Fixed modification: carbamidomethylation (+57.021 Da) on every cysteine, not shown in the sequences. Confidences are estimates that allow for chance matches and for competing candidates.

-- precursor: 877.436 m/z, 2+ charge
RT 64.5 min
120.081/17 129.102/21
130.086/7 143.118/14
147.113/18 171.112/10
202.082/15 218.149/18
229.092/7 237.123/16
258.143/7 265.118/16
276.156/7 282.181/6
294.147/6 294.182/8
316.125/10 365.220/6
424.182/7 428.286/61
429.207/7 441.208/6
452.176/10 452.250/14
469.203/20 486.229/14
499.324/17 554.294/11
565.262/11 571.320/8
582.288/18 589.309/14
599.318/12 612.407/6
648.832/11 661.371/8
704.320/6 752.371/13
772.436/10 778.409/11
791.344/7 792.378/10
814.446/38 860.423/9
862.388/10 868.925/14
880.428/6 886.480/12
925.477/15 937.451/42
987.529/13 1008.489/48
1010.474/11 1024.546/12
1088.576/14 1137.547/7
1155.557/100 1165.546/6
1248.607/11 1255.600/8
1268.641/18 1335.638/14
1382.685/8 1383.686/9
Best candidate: GLSNNIFAGQYHSAFK
P(correct): 99%
Alternative assignments: -
Formula: C80H116N22O23
Calculated mass: 1752.8584 Da
Matched intensity: 54%
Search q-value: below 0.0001
Measured neutral mass: 1752.857 Da
Residues the ladder does not order: G1-L2
Peak labels: 120.081: Imm-F | 129.102: y1-H2O | 130.086: y1-NH3 | 143.118: a2 | 147.113: y1 | 171.112: b2 | 202.082: int(SN) | 229.092: int(NN) | 258.143: b3 | 294.182: y2 | 316.125: int(SNN) | 365.220: y3 | 429.207: int(LSNN) | 452.250: y4 | 469.203: b5-NH3 | 486.229: b5 | 571.320: a6 | 582.288: b6-NH3 | 589.309: y5 | 599.318: b6 | 752.371: y6 | 792.378: y14^2+ | 868.925: parent-NH3^2+ | 880.428: y7 | 937.451: y8 | 1008.489: y9 | 1137.547: y10-H2O | 1155.557: y10 | 1268.641: y11 | 1382.685: y12
Probably mixed in: TYVKGTQFVSNASCTTNCLAPIAK/3 at m/z 877.77, with 218.149: y2 | 265.118: b2 | 428.286: y4 | 499.324: y5 | 612.407: y6 | 772.436: y7 | 778.409: b7 | 886.480: y8 | 925.477: b8 | 987.529: y9 | 1024.546: b9 | 1088.576: y10 | 1248.607: y11 | 1335.638: y12 | 1383.686: b13

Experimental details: The peptides come from proteins digested with trypsin. Fragmentation: HCD; instrument: Orbitrap Exploris 480.